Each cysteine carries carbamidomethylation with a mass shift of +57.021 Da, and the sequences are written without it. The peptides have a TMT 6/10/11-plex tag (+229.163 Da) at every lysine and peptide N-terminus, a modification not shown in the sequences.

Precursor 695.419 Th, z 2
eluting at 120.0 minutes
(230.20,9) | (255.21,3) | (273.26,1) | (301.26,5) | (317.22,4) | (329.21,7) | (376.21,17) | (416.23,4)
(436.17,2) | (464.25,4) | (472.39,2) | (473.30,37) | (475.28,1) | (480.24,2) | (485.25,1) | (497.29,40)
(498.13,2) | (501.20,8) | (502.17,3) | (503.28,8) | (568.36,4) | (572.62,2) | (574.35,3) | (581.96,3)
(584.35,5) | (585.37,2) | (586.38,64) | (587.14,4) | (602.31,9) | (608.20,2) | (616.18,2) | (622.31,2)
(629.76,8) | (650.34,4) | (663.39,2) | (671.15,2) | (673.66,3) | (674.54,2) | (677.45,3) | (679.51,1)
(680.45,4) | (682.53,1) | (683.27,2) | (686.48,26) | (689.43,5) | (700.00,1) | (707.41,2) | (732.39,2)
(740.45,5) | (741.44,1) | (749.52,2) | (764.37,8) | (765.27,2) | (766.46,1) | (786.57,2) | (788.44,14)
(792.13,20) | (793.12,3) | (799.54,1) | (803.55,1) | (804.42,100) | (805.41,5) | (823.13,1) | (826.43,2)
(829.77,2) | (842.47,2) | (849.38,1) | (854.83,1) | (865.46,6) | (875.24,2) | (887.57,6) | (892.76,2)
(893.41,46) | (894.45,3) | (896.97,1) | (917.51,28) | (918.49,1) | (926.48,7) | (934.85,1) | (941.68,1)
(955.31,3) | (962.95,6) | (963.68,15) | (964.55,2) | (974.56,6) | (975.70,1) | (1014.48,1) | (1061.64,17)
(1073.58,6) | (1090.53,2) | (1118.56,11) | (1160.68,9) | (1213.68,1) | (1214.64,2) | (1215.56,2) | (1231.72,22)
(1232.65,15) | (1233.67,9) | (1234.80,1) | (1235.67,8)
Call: VSSVSDLPK
Estimated probability: 99%
Mods: only the fixed ones
Formula: C56[13C]8H110N12[15N]2O19
Share of listed intensity explained: 50%
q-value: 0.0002
Measured neutral mass: 1388.823 Da
Specificity: one end was not made by the enzyme
Matched peaks: b6 (804.42), y3 (586.38), y2 (473.30), b7 (917.51), precursor-H2O^2 (686.48), y1 (376.21), y8 (1061.64), y5 (788.44), b4 (602.31), b3 (503.28), b1 (329.21), y7 (974.56), y6 (887.57), b6 M+1 (805.41), a1 (301.26), b4-H2O (584.35), b5 (689.43), y3-H2O (568.36), b2 (416.23), a4 (574.35), b4-H2O M+1 (585.37), b7 M+1 (918.49), y7 M+1 (975.70)

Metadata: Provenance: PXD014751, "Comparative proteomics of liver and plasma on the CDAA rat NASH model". Sample from Rattus norvegicus. Rats were fed a choline-deficient L-amino acid-defined (CDAA) diet with cholesterol to induce NASH or a choline-supplemented (CSAA) control diet, and liver and plasma were profiled by TMT proteomics at 12 weeks to find fibrosis-predictive plasma biomarkers. Healthy and diseased animals were distributed equally across TMT plexes, and the results were integrated with liver RNA-Seq and histology. Recorded for this sample: strain: Han Wistar (RjHan:WI); time: 12 weeks on diet; diet: CDAA and CSAA animals mixed in one TMT plex. Digestion: trypsin. MS instrument: Orbitrap Fusion Lumos | fragmentation: CID. The fragment scans are low resolution (about ±0.5 m/z).